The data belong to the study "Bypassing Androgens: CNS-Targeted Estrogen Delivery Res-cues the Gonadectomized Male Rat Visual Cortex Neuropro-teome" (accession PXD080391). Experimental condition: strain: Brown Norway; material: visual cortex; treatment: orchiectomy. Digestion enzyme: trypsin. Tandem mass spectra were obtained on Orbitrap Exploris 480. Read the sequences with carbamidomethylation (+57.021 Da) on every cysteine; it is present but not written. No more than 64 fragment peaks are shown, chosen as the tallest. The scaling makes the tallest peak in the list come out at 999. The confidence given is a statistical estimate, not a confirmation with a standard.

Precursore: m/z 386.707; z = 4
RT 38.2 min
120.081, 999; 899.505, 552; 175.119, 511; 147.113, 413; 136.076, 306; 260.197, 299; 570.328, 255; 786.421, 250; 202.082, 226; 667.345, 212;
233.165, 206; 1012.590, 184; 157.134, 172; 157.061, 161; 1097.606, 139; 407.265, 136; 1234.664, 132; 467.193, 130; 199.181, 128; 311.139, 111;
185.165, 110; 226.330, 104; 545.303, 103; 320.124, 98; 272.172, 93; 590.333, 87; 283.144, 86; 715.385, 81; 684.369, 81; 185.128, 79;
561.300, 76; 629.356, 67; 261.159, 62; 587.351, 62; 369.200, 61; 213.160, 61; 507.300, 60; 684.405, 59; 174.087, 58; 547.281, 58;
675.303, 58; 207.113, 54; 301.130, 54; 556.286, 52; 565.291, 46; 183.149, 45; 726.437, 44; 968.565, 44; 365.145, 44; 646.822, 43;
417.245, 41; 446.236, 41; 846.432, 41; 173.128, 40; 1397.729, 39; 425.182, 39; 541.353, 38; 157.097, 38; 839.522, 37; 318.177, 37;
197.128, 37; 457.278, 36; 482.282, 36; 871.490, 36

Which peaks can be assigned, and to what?
y1 175.119, y3 369.200, y4 482.282, y5 629.356, y8 871.490, y10^2 565.291, b2 185.128, y10-H2O^2 556.286, a2 157.134, immonium F 120.081

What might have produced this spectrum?
IAVMEEGGKFIGHR
Confidence in the match: 0.99
Also possible: none

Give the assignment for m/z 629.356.
The ion observed at m/z 629.356 is y5. It represents the last 5 residues (FIGHR), charge 1+.

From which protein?
1-phosphatidylinositol 4,5-bisphosphate phosphodiesterase beta-2 (Plcb2, O89040), residues 757 to 770.

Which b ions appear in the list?
b2.

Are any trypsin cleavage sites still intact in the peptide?
1 found, after K9.